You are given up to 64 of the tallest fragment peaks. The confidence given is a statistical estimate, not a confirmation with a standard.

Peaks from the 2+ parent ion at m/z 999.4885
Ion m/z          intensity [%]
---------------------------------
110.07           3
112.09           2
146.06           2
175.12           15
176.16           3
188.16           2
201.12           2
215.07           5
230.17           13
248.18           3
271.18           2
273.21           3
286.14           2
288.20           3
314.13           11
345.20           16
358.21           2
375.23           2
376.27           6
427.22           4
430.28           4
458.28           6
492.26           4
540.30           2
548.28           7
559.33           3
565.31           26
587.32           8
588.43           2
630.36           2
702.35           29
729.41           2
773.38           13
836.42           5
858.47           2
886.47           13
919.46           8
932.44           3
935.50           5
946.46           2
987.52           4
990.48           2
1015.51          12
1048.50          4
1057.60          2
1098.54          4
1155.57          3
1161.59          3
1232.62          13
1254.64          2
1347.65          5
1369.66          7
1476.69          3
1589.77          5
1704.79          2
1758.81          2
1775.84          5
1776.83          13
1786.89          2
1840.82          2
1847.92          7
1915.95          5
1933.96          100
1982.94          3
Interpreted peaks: 112.09 = immonium R-NH3, 175.12 = y1, 230.17 = cleaved tag, 271.18 = y2-NH3, 288.20 = y2, 345.20 = b1, 358.21 = y3-NH3, 375.23 = y3, 430.28 = a2, 458.28 = b2, 548.28 = y4-NH3, 559.33 = a3, 565.31 = y4, 587.32 = b3, 702.35 = b4, 773.38 = b5, 836.42 = y7, 858.47 = a6, 886.47 = b6, 919.46 = y8-CH4SO, 987.52 = a7, 990.48 = precursor-H2O++, 1015.51 = b7, 1048.50 = y9-CH4SO, 1098.54 = b8-CH4SO, 1155.57 = b9-CH4SO, 1161.59 = y10-CH4SO, 1232.62 = y11-CH4SO, 1254.64 = b10-CH4SO, 1347.65 = y12-CH4SO, 1369.66 = b11-CH4SO, 1476.69 = y13-CH4SO, 1589.77 = y14-CH4SO
Peptide call: (tmt)-DLEDALEM(ox)GVDW(kyn)SLR [90%]
Formula: C82[13C]4H137N20[15N]O31S
Monoisotopic mass: 1996.9615 Da
Mass error: +0.5 ppm
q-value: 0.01
From protein: RNA-splicing ligase RtcB homolog (v1g198406, A7RKF6)
Residues: 167-181
Taxon: Nematostella vectensis
Residues whose order the peaks leave open: G9-D11

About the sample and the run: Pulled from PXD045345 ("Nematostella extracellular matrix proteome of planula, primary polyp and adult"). Taxon: Nematostella vectensis. Experimental condition: material: decellularized mesoglea (extracellular matrix). The proteins were cleaved with trypsin. MS/MS acquired on Q Exactive.